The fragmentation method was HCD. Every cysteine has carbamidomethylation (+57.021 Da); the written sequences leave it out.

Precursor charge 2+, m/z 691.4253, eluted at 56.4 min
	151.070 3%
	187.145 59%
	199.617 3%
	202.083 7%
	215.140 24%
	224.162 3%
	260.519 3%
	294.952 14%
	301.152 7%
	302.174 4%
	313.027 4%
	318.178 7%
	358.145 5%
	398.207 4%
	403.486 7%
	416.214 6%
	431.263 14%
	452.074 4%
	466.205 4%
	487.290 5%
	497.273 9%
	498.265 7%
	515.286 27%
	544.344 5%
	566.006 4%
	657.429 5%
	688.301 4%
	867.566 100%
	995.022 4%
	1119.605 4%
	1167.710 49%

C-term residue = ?
K, that is, lysine.

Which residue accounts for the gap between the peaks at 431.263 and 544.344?
Between the peaks lies a gap of 113.081, matching leucine or isoleucine (L/I), for which the residue mass is 113.084.

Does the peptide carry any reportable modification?
Nope.

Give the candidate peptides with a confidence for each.
TISNVPILILGNK
Certainty: 99%
Not ruled out: none

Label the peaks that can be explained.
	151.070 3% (?)
	187.145 59% (a_2)
	199.617 3% (?)
	202.083 7% (internal SN)
	215.140 24% (b_2)
	224.162 3% (?)
	260.519 3% (?)
	294.952 14% (?)
	301.152 7% (y_3-17)
	302.174 4% (b_3)
	313.027 4% (?)
	318.178 7% (y_3)
	358.145 5% (?)
	398.207 4% (b_4-18)
	403.486 7% (?)
	416.214 6% (b_4)
	431.263 14% (y_4)
	452.074 4% (?)
	466.205 4% (?)
	487.290 5% (a_5)
	497.273 9% (b_5-18)
	498.265 7% (?)
	515.286 27% (b_5)
	544.344 5% (y_5)
	566.006 4% (?)
	657.429 5% (y_6)
	688.301 4% (?)
	867.566 100% (y_8)
	995.022 4% (?)
	1119.605 4% (?)
	1167.710 49% (y_11)

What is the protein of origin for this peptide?
Small COPII coat GTPase SAR1A (SAR1A, Q9NR31), residues 123 to 135.

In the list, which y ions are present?
y3, y4, y5, y6, y8 and y11.